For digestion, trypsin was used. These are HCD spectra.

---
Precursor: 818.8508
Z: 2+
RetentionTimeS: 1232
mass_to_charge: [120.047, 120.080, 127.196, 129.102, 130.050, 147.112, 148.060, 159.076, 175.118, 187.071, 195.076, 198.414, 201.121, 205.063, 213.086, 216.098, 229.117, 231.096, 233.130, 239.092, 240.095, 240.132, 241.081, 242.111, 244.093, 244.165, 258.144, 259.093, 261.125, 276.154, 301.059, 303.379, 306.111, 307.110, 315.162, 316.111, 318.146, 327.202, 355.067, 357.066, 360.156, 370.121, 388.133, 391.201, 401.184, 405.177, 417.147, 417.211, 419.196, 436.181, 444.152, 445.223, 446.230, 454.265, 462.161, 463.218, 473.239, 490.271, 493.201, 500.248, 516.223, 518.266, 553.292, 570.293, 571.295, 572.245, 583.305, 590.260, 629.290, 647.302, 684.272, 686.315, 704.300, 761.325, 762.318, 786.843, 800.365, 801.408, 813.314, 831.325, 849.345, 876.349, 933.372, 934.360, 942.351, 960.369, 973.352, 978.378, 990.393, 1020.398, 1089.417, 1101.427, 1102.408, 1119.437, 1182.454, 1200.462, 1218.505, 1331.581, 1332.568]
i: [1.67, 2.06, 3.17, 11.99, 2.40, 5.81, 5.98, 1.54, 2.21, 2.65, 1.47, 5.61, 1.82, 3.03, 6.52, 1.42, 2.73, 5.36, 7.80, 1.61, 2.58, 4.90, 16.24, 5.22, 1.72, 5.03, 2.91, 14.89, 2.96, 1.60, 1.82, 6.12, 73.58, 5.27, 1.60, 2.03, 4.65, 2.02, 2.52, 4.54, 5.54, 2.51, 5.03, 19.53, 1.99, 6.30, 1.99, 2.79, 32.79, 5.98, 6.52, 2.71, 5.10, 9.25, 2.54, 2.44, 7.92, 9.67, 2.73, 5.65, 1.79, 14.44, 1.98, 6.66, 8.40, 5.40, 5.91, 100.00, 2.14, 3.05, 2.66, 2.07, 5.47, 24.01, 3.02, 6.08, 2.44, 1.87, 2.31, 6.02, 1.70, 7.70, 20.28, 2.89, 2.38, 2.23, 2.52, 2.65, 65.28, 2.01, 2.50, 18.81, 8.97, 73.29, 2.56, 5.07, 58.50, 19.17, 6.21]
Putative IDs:
* TGM(+15.99)IVEGGDGNPGC(+57.02)EK (0.99)
Modified residues: oxidation on M3 and carbamidomethylation on C14; Chemical formula: C64H105N19O27S2; Precursor mass error: +0.1 ppm; Bond coverage: 14 of 15; Measured neutral mass: 1635.687 Da; Residues the ladder does not order: T1-G2
Labelled peaks: 129.102 is y1-H2O | 147.112 is y1 | 159.076 is b2 | 187.071 is internal-EG | 201.121 is internal-VE-CO | 205.063 is internal-GM(+15.99) | 229.117 is internal-VE | 233.130 is internal-M(+15.99)I-CO | 242.111 is b3-CH4SO | 244.093 is internal-EGG | 258.144 is y2-H2O | 261.125 is internal-M(+15.99)I | 276.154 is y2 | 306.111 is b3 | 318.146 is internal-GM(+15.99)I | 391.201 is a4 | 401.184 is b4-H2O | 419.196 is b4 | 436.181 is y3 | 444.152 is internal-PGC(+57.02)E | 454.265 is b5-CH4SO | 490.271 is a5 | 493.201 is y4 | 500.248 is b5-H2O | 518.266 is b5 | 572.245 is y5-H2O | 583.305 is b6-CH4SO | 590.260 is y5 | 629.290 is b6-H2O | 647.302 is b6 | 686.315 is b7-H2O | 704.300 is y6 | 761.325 is y7 | 876.349 is y8 | 933.372 is y9 | 990.393 is y10 | 1101.427 is y11-H2O | 1102.408 is y11-NH3 | 1119.437 is y11 | 1218.505 is y12 | 1331.581 is y13